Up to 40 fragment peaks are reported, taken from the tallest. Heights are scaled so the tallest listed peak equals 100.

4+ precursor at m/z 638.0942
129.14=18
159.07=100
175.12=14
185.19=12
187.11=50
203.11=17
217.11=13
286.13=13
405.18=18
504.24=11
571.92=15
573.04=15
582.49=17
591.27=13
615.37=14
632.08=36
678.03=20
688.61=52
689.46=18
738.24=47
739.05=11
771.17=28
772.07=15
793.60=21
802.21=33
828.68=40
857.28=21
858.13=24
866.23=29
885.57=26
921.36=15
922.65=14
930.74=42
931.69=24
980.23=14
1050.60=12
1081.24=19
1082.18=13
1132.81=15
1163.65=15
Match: SVVCSDVEQQVIVIEEEKKFLK
Chance of being right: 99%
Modified residues: none | Chemical formula: C113H189N27O37S | Intensity explained: 57% | Cleavages seen: 13 of 21 | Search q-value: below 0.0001 | From protein: Probable ATP-dependent RNA helicase DDX46 (Ddx46, Q569Z5) | Observed mass: 2548.348 Da
Fragment matches:
159.07,a2
688.61,y11 2+
187.11,b2
738.24,y12 2+
930.74,y15 2+
632.08,y10 2+
802.21,y13 2+
866.23,y14 2+
1081.24,y18 2+
129.14,y1-H2O
582.49,y9 2+
1132.81,y19 2+
921.36,y7
1163.65,y9
980.23,y16 2+
286.13,b3
591.27,b6
1050.60,y8

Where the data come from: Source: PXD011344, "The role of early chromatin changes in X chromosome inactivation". The material is from Mus musculus. Conditions of this sample: strain: TX1072 female embryonic stem cell line or derived clone; material: embryonic stem cell nuclear extract; extract: anti-FLAG immunoprecipitation, on-bead digest. Digestion protease: trypsin. Peptides were fragmented with HCD and the spectra were recorded on Orbitrap Fusion. Expect fragment mass errors of up to 0.5 m/z.